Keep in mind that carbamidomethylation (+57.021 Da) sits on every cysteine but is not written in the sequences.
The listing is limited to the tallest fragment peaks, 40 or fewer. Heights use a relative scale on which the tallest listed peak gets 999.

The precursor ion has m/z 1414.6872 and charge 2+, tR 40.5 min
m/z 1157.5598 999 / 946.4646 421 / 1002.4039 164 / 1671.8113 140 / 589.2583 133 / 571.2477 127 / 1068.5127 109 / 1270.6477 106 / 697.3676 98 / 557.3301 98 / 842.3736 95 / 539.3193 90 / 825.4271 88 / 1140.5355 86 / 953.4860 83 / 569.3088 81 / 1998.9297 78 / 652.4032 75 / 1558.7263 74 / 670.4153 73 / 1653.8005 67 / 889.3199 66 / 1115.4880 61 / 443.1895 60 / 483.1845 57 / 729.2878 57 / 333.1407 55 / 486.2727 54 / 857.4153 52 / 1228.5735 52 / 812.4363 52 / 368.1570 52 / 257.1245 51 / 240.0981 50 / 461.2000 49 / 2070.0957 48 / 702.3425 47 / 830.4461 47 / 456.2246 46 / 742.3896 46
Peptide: GTSVVLICPQDGMEAIPNPFIQQQDA
P(correct): 0.90
Modifications: only the fixed ones
Formula: C122H194N32O41S2
Monoisotopic mass: 2827.3521 Da
Intensity explained: 76%
Bonds covered: 10 of 25
Protein: U6 snRNA-associated Sm-like protein LSm7 (LSM7, Q9UK45)
Location: 78-103
Neutral mass: 2827.360 Da
Order not fixed by the main ion series: G1-L6, P9-A15, P17-N18, P19-F20, Q24-A26
Fragment assignments:
m/z 1157.5598 999 y10 / 946.4646 421 y8 / 1002.4039 164 ? / 1671.8113 140 b16 / 589.2583 133 y5 / 571.2477 127 y5-H2O / 1068.5127 109 ? / 1270.6477 106 y11 / 697.3676 98 internal PNPFIQ / 557.3301 98 b6 / 842.3736 95 ? / 539.3193 90 b6-H2O / 825.4271 88 ? / 1140.5355 86 y10-NH3 / 953.4860 83 ? / 569.3088 81 internal PNPFI / 1998.9297 78 y18 / 652.4032 75 b7-H2O / 1558.7263 74 b15 / 670.4153 73 b7 / 1653.8005 67 b16-H2O / 889.3199 66 ? / 1115.4880 61 ? / 443.1895 60 y4-H2O / 483.1845 57 ? / 729.2878 57 ? / 333.1407 55 y3 / 486.2727 54 internal VLIC / 857.4153 52 ? / 1228.5735 52 ? / 812.4363 52 b8-H2O / 368.1570 52 ? / 257.1245 51 internal QQ / 240.0981 50 ? / 461.2000 49 y4 / 2070.0957 48 ? / 702.3425 47 y6 / 830.4461 47 b8 / 456.2246 46 internal PNPF / 742.3896 46 internal PFIQQQ

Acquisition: The sample material stems from Homo sapiens. Sample conditions: strain: HEK293T; material: cells; treatment: MAGED2 wild type bait; genotype: MAGED2 wild type. Note that fragmentation was by HCD.